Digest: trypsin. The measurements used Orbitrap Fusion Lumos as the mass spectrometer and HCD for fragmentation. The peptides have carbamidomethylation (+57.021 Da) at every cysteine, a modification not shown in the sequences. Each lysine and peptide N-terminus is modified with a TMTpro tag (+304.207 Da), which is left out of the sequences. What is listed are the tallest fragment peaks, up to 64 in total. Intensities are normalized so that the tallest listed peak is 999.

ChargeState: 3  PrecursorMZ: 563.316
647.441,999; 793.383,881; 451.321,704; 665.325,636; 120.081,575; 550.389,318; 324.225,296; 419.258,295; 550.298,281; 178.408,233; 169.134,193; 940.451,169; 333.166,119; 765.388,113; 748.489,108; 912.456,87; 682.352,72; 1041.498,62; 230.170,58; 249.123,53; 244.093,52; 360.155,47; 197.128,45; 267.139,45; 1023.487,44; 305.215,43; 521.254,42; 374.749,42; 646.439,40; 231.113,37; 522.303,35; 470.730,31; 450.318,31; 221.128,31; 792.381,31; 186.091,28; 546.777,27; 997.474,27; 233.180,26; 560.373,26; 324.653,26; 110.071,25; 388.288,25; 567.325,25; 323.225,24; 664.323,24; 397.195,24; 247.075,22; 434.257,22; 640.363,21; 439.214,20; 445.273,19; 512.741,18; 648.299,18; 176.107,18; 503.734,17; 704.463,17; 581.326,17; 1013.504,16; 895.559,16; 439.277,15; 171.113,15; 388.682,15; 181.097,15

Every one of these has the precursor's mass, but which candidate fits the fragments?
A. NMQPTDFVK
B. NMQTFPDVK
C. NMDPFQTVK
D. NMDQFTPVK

Best fit: D

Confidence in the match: 99%
Ion assignments: 120.081 (imm. F); 169.134 (internal PV-CO); 197.128 (internal PV); 221.128 (internal FT-CO); 231.113 (internal FT-H2O); 244.093 (internal DQ); 247.075 (internal MD); 249.123 (internal FT); 305.215 (whole tag); 324.225 (y3++); 374.749 (y4++); 419.258 (b1); 439.277 (y5-H2O++); 451.321 (y1); 522.303 (a2); 550.298 (b2); 550.389 (y2); 647.441 (y3); 648.299 (b3-NH3); 665.325 (b3); 748.489 (y4); 765.388 (a4); 793.383 (b4); 895.559 (y5); 912.456 (a5); 940.451 (b5); 1013.504 (a6); 1023.487 (b6-H2O); 1041.498 (b6)